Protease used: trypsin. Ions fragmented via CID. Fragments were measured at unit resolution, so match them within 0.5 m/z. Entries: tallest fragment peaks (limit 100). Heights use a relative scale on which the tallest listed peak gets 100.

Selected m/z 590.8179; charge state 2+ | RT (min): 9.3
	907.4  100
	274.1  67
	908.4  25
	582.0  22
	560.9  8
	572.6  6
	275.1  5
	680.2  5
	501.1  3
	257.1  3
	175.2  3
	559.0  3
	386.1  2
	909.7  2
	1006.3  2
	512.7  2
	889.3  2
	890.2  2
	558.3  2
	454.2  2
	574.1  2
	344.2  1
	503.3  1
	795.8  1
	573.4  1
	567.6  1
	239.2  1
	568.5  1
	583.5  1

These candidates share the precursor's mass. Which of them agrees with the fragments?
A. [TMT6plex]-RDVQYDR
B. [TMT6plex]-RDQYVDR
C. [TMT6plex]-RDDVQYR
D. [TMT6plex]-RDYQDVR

[TMT6plex]-RDYQDVR, option D. Matching b and y ions: 7 for A, 7 for B, 7 for C and 10 for D.

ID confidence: 0.90
Fragment matches: 175.2 = y1; 274.1 = y2; 680.2 = y5; 386.1 = b1; 501.1 = b2; 907.4 = b5; 1006.3 = b6; 257.1 = y2-NH3; 582.0 = p-H2O²⁺; 908.4 = b5 M+1